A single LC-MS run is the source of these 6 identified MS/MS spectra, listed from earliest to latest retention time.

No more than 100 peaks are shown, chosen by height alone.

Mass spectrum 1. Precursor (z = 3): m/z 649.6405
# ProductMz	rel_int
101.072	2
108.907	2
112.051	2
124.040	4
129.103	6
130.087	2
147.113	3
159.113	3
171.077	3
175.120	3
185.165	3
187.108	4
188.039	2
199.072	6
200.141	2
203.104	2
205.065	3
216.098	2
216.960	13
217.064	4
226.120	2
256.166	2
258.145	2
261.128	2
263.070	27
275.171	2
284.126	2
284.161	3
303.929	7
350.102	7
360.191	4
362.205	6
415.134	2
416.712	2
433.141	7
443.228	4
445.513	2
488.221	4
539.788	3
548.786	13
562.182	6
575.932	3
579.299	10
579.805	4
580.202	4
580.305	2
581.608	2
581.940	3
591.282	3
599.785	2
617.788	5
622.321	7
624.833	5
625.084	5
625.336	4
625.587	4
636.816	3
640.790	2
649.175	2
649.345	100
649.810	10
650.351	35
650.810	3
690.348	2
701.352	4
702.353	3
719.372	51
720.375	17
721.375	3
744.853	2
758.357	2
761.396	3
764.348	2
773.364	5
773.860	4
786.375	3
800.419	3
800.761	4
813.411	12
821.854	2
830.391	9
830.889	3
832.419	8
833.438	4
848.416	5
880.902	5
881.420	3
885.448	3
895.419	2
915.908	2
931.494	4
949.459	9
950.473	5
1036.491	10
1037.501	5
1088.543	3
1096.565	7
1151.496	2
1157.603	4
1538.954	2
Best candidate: VSTNGSEDPEVAASGENKR
Match confidence: secure
Matched intensity: 14%
Organism: Mus musculus
Assigned peaks: 159.113 a2, 175.120 y1, 187.108 b2, 416.712 y8²⁺, 579.299 y11²⁺, 579.805 y11²⁺ isotope, 580.305 y11²⁺ 2nd isotope, 636.816 y12²⁺, 690.348 y6, 744.853 y14²⁺, 761.396 y7, 764.348 y15-H2O²⁺, 773.364 y15²⁺, 773.860 y15²⁺ isotope, 821.854 y16-NH3²⁺, 830.391 y16²⁺, 830.889 y16²⁺ isotope, 832.419 y8, 880.902 y17²⁺, 915.908 y18-NH3²⁺, 931.494 y9, 1157.603 y11
Likely also present: M(+15.99)DSTEPPYSQK, 2+, precursor 649.78. Ions: 147.113 y1, 263.070 b2, 275.171 y2, 350.102 b3, 362.205 y3, 622.321 y5, 719.372 y6, 848.416 y7

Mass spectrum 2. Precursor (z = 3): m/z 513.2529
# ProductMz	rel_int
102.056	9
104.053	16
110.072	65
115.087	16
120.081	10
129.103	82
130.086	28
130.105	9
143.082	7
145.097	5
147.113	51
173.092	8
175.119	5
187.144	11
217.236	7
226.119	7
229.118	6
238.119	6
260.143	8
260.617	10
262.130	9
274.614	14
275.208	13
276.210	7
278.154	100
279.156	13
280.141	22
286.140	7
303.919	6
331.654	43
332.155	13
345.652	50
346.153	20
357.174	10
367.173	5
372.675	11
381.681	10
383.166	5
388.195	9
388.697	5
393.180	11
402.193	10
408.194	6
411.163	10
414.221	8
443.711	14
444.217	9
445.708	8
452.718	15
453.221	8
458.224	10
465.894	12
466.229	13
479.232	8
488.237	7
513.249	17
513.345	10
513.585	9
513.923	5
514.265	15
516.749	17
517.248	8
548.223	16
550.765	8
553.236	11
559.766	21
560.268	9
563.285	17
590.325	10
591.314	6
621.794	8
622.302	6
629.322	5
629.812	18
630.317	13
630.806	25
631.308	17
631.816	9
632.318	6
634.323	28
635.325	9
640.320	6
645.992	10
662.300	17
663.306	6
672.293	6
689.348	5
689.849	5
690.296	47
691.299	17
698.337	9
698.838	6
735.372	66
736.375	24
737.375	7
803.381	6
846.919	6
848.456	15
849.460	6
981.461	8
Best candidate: AAHSEGHITAGLDMK
Match confidence: secure
Matched intensity: 72%
Organism: Mus musculus
Assigned peaks: 102.056 Imm-E, 104.053 Imm-M, 110.072 Imm-H, 115.087 a2, 129.103 y1-H2O, 130.086 y1-NH3, 130.105 y1-H2O isotope, 143.082 b2, 145.097 int(TA-CO), 147.113 y1, 173.092 int(TA), 229.118 int(LD), 260.143 y2-H2O, 262.130 b3-H2O, 278.154 y2, 279.156 y2 isotope, 280.141 b3, 286.140 int(GLD), 345.652 b7²⁺, 346.153 b7²⁺ isotope, 367.173 b4, 393.180 y3, 402.193 b8²⁺, 411.163 int(HSEG), 443.711 b9-H2O²⁺, 444.217 b9-H2O²⁺ isotope, 452.718 b9²⁺, 453.221 b9²⁺ isotope, 465.894 y13³⁺, 466.229 y13³⁺ isotope, 479.232 b10-H2O²⁺, 488.237 b10²⁺, 516.749 b11²⁺, 517.248 b11²⁺ isotope, 553.236 b6, 563.285 y5, 621.794 b13-H2O²⁺, 629.812 y12²⁺, 630.317 y12²⁺ isotope, 630.806 b13²⁺, 631.308 b13²⁺ isotope, 631.816 b13²⁺ 2nd isotope, 632.318 b13²⁺ 3rd isotope, 634.323 y6, 635.325 y6 isotope, 662.300 a7, 663.306 a7 isotope, 672.293 b7-H2O, 690.296 b7, 691.299 b7 isotope, 698.337 y13²⁺, 698.838 y13²⁺ isotope, 735.372 y7, 736.375 y7 isotope, 737.375 y7 2nd isotope, 803.381 b8, 848.456 y8, 849.460 y8 isotope

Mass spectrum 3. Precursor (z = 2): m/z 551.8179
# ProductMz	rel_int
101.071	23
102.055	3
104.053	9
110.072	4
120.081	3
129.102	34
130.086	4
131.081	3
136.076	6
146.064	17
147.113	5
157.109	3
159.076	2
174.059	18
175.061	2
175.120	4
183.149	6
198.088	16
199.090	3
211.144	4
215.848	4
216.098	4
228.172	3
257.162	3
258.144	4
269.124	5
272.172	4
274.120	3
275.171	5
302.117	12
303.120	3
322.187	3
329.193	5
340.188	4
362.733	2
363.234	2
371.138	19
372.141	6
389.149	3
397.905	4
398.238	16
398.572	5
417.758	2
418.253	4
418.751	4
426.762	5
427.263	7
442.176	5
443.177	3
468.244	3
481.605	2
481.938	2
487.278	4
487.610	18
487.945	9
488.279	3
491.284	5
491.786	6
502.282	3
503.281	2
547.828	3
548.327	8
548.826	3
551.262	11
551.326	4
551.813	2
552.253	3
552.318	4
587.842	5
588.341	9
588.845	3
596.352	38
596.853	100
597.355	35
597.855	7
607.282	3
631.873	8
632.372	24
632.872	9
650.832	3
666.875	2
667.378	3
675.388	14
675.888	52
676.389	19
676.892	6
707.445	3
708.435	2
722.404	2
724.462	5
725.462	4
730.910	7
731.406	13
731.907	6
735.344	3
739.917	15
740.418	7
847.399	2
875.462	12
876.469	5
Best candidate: VKSWVIDQK
Match confidence: probable
Matched intensity: 13%
Organism: Mus musculus
Assigned peaks: 101.071 Imm-Q, 129.102 y1-H2O, 130.086 y1-NH3, 147.113 y1, 211.144 b2-NH3, 228.172 b2, 257.162 y2-H2O, 258.144 y2-NH3, 275.171 y2, 502.282 y8²⁺, 551.813 p²⁺, 875.462 y7, 876.469 y7 isotope
Likely also present: IFRDGEEAGAYDGPR, 3+, precursor 551.59. Ions: 175.120 y1, 272.172 y2, 329.193 y3, 607.282 y5, 735.344 y7, 847.399 b7

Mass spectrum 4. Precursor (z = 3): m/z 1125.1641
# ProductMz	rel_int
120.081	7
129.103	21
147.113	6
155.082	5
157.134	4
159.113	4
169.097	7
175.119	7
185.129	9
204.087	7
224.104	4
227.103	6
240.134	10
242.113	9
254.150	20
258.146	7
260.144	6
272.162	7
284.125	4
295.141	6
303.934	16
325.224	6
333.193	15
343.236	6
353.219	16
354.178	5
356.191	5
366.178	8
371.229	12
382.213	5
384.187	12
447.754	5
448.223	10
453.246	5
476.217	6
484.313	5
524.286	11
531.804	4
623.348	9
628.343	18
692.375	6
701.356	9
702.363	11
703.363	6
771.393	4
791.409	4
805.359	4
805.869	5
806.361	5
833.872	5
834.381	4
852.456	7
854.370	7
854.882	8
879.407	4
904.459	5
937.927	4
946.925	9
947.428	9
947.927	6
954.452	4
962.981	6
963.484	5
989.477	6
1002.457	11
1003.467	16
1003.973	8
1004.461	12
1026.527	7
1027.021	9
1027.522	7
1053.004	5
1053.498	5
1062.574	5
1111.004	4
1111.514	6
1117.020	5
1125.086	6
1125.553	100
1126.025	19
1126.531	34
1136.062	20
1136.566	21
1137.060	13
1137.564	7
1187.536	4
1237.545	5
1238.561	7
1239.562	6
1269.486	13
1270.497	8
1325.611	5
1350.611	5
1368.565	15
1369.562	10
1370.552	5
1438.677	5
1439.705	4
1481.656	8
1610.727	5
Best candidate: MKSEPDKADPFSFEGPEIVDC(+57.02)DGC(+57.02)TIDWK
Match confidence: probable
Matched intensity: 25%
Organism: Mus musculus
Assigned peaks: 120.081 Imm-F, 129.103 y1-H2O, 147.113 y1, 260.144 b2, 284.125 int(ADP), 333.193 y2, 448.223 y3, 476.217 b4, 805.359 b14²⁺, 833.872 b15²⁺, 834.381 b15²⁺ isotope, 854.370 y14²⁺, 879.407 y7, 937.927 b17-H2O²⁺, 946.925 b17²⁺, 947.428 b17²⁺ isotope, 947.927 b17²⁺ 2nd isotope, 1002.457 b9, 1003.467 b18²⁺, 1003.973 b18²⁺ isotope, 1053.004 b19²⁺, 1053.498 b19²⁺ isotope, 1269.486 y10, 1270.497 y10 isotope, 1368.565 y11, 1369.562 y11 isotope, 1481.656 y12

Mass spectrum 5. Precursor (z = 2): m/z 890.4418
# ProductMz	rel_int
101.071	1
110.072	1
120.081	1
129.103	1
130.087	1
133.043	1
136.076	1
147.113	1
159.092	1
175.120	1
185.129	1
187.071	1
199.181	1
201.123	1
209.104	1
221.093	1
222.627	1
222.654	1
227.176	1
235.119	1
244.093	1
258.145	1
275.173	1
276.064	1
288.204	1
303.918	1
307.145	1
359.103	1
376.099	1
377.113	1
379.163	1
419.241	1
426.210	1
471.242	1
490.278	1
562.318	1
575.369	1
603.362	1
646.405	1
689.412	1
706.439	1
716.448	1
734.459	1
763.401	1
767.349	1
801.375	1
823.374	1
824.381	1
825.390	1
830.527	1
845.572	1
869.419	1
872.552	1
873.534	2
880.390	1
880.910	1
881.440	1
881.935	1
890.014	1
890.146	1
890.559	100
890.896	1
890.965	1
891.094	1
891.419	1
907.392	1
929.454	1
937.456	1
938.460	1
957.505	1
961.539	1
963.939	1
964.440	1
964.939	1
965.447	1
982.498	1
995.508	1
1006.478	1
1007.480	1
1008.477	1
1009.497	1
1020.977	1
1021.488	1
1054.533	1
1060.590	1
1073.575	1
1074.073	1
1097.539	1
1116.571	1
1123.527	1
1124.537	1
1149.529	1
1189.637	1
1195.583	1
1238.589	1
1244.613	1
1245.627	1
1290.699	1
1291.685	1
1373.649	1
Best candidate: C(+57.02)DTLTEVDLVDLMKK
Match confidence: probable
Matched intensity: 2%
Organism: Mus musculus
Assigned peaks: 129.103 y1-H2O, 130.087 y1-NH3, 133.043 a1, 147.113 y1, 276.064 b2, 359.103 b3-H2O, 377.113 b3, 881.440 p-H2O²⁺, 881.935 p-NH3²⁺, 961.539 y8, 1290.699 y11

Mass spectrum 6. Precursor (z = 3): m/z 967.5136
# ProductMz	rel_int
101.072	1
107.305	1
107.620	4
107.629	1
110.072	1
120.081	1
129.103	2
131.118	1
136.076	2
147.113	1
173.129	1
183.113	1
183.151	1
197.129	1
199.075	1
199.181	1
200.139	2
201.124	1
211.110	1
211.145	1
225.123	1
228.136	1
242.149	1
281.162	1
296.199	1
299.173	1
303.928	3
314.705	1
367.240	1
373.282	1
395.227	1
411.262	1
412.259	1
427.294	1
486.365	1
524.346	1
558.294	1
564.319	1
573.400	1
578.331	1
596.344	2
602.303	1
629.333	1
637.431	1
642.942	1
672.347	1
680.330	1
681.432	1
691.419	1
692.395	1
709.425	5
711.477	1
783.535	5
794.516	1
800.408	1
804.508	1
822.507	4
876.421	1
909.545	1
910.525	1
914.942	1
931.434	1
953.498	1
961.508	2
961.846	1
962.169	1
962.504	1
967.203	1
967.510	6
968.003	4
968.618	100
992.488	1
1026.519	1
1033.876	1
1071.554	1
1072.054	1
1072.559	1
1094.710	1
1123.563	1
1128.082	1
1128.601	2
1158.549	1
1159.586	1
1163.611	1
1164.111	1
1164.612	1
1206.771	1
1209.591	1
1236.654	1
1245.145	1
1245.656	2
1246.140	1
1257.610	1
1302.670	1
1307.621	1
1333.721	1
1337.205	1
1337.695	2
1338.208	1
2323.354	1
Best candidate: QVALYALSLLGEEQKVNIMQFGTGYK
Match confidence: secure
Matched intensity: 22%
Organism: Mus musculus
Assigned peaks: 101.072 a1, 120.081 Imm-F, 129.103 y1-H2O, 136.076 Imm-Y, 147.113 y1, 200.139 a2, 211.110 b2-NH3, 228.136 b2, 281.162 b3-H2O, 299.173 b3, 395.227 b4-NH3, 412.259 b4, 427.294 int(LSLL), 558.294 b5-NH3, 629.333 b6-NH3, 672.347 y6, 800.408 y7, 914.942 y16²⁺, 931.434 y8, 961.508 p-H2O³⁺, 961.846 p-H2O³⁺ isotope, 967.510 p³⁺, 1026.519 y9-H2O, 1071.554 y19²⁺, 1072.054 y19²⁺ isotope, 1072.559 y19²⁺ 2nd isotope, 1128.082 y20²⁺, 1158.549 y10, 1163.611 y21²⁺, 1164.111 y21²⁺ isotope, 1164.612 y21²⁺ 2nd isotope, 1236.654 y22-NH3²⁺, 1245.145 y22²⁺, 1245.656 y22²⁺ isotope, 1257.610 y11, 1337.205 y24²⁺, 1337.695 y24²⁺ isotope, 1338.208 y24²⁺ 2nd isotope

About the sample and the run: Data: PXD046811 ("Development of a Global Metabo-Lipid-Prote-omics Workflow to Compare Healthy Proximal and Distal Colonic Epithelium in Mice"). Species sampled: Mus musculus. Sample details: genotype: wild type; health: healthy. Proteins were subjected to digestion with trypsin. For these measurements the instrument was Q Exactive HF-X and fragmentation was done by HCD.